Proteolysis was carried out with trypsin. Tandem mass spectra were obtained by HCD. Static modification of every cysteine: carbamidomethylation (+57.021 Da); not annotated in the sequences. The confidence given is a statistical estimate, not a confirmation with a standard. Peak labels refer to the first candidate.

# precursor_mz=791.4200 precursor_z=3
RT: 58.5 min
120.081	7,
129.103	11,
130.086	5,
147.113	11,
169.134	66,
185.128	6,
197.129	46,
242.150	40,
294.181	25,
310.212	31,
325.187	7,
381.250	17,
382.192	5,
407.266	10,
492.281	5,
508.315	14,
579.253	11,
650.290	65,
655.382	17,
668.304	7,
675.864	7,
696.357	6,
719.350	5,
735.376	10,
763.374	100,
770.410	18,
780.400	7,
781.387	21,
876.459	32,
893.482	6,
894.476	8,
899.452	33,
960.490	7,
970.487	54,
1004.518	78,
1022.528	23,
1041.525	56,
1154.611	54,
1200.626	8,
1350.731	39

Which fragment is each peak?
m/z 120.081: imm. F
m/z 129.103: y1-H2O
m/z 130.086: y1-NH3
m/z 147.113: y1
m/z 169.134: internal-PV-CO
m/z 185.128: internal-AI
m/z 197.129: internal-PV
m/z 242.150: internal-LQ
m/z 294.181: y2
m/z 310.212: internal-PVL
m/z 325.187: internal-QPV
m/z 381.250: internal-PVLA
m/z 382.192: b7-H2O(2+)
m/z 407.266: y3
m/z 508.315: y4
m/z 579.253: b5-H2O
m/z 650.290: b6-H2O
m/z 655.382: y5
m/z 668.304: b6
m/z 675.864: y12(2+)
m/z 763.374: b7-H2O
m/z 770.410: y6
m/z 781.387: b7
m/z 876.459: b8-H2O
m/z 894.476: b8
m/z 899.452: y7
m/z 970.487: y8
m/z 1004.518: b9-H2O
m/z 1022.528: b9
m/z 1041.525: y9
m/z 1154.611: y10
m/z 1350.731: y12

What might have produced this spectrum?
1) [Acetyl]-THTSQAILQPVLAAEDFTIFK (99%)

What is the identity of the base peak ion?
The peak at m/z 763.374 is assigned to b7-H2O, which represents the first 7 residues (THTSQAI), charge 1+ after loss of water.

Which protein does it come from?
Cilia- and flagella-associated protein 36 (CFAP36, Q96G28), residues 90 to 110.

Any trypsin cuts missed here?
The peptide contains none.